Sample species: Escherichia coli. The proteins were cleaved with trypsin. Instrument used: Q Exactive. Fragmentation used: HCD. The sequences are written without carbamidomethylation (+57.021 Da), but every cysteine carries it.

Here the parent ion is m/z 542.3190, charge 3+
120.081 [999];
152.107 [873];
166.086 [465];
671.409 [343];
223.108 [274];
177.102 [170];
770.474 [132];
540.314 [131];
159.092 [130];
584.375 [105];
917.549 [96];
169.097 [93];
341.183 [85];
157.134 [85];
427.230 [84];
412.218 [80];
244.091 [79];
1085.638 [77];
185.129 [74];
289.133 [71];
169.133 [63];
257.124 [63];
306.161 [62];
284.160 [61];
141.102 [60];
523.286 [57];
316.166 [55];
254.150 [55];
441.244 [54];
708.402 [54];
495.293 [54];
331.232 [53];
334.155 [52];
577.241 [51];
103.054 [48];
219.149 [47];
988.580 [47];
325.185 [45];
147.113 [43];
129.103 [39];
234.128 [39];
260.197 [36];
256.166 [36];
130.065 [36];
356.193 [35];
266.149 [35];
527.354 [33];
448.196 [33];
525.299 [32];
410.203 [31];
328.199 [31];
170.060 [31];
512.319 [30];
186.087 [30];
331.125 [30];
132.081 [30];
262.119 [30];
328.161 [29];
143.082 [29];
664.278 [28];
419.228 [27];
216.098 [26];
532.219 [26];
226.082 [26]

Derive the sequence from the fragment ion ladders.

The neutral mass of the precursor (m/z 542.3190, 3+) is 1623.935 Da.

y-ion series, C-terminus onward, starting at 19.018 (water plus a proton):
y1 147.113: +128.095 = K
y2 260.197: +113.084 = L/I
y3 331.232: +71.035 = A
y? 527.354: +196.122 = a gap that could be P + V
y? 584.375: +57.021 = G
y? 671.409: +87.034 = S
y? 770.474: +99.065 = V
y? 917.549: +147.075 = F
y? 988.580: +71.031 = A
y? 1085.638: +97.058 = P
Remainder from the last y ion to MH+: 539.30 = a stretch that the mass alone does not identify

b series, read from the N-terminus, beginning at a proton (1.007):
b2 185.129: +184.122 = a gap that could be A + L/I
b3 256.166: +71.037 = A
b5 441.244: +185.078 = a gap that could be A + N, or G + Q
b6 540.314: +99.070 = V
b8 708.402: +168.088 = a gap that could be A + P

That gives {184.122}A{185.078}VPAFVSG{196.122}ALK; these steps do not settle the rest. L stands for leucine or isoleucine, which have the same mass.

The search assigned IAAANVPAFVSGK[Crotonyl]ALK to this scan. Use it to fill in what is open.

184.122: IA, 184.121 by calculation
185.078: AN, 185.080 by calculation
196.122: K[Crotonyl], 196.121 by calculation
Its calculated mass is 1623.935 Da, and the precursor gives 1623.935.

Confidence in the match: confident, 99%
Assigned peaks: F immonium 120.081, y1-H2O 129.103, y1 147.113, a2 157.134, b2 185.129, b3 256.166, internal-AAN 257.124, y2 260.197, internal-PAF 316.166, internal-GK[Crotonyl]A 325.185, internal-AAAN 328.161, y3 331.232, internal-SGK[Crotonyl] 341.183, internal-AANV 356.193, internal-SGK[Crotonyl]A 412.218, b5 441.244, a6 512.319, b6-NH3 523.286, y4 527.354, b6 540.314, y5 584.375, y6 671.409, b8 708.402, y7 770.474, y8 917.549, y9 988.580, y10 1085.638